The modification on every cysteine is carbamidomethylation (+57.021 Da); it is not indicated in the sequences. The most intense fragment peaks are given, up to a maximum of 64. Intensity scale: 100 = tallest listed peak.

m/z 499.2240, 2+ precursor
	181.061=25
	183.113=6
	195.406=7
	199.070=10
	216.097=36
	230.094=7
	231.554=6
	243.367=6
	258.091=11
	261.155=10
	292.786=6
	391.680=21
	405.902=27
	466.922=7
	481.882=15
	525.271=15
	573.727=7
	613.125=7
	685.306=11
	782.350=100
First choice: SQPCTYNK 99%
Mass error: -0.0 ppm; Cleavages seen: 4 of 7; Measured neutral mass: 996.433 Da; Stretches of unproven order: S1-Q2, T5-Y6, N7-K8
Assigned peaks:
mz,ion
199.07,b2-NH3
216.10,b2
230.09,PC-CO internal
258.09,PC internal
261.16,y2
391.68,y6^2+
525.27,y4
685.31,y5
782.35,y6

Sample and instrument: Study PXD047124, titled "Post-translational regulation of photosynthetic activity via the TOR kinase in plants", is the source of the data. Taxonomy: Nicotiana benthamiana. Conditions of this sample: material: leaf; treatment: biotin labelling; time: 30 min; extract: streptavidin enrichment of biotinylated proteins. Protease: trypsin. Acquisition: HCD on Q Exactive.